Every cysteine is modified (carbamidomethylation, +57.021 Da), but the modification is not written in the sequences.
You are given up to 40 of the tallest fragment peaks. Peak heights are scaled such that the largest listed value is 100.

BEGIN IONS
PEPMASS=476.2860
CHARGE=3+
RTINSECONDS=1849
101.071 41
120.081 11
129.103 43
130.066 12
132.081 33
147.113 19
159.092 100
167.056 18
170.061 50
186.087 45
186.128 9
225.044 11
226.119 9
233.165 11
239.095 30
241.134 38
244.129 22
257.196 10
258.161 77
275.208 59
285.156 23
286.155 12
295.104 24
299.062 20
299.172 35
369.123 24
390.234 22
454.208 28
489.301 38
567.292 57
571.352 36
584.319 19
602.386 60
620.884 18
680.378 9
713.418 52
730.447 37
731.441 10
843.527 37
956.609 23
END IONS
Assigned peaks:
y1 +K: 147.113
y2 +K: 275.208
y3 +D: 390.234
y4 +V: 489.301
y5 +L: 602.386
y6 +Q: 730.447
y7 +L: 843.527
y8 +L: 956.609
y10++ +GQ: 571.352
y11++ +V: 620.884
b2 +WV: 286.155
b5 +GQL: 584.319
y1-H2O: 129.103
y2-H2O: 257.196
y6-NH3: 713.418
b4-NH3: 454.208
b5-NH3: 567.292
b6-NH3: 680.378
a2: 258.161
int GQ: 186.087
int DK: 244.129
int VGQ: 285.156
int GQL: 299.172
Q immonium: 101.071
W immonium: 159.092
Peptide matches:
1. WVGQLLQLVDKK	0.99
Formula: C67H111N17O17 | Backbone bonds with an ion: 10 of 11 | From protein: [F-actin]-monooxygenase MICAL1 (MICAL1, Q8TDZ2) | Organism: Homo sapiens | Observed mass: 1425.836 Da | Residues the ladder does not order: G3-Q4

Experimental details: The specimen is from Homo sapiens. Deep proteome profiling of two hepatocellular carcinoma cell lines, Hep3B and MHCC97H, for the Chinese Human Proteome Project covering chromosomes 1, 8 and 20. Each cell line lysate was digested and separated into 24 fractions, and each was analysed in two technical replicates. Sample conditions: run type: fraction series; strain: Hep3B; material: cells; health: hepatocellular carcinoma; method: Q Exactive, data-dependent LC-MS/MS; fraction: fraction 21. The fragments were produced by HCD.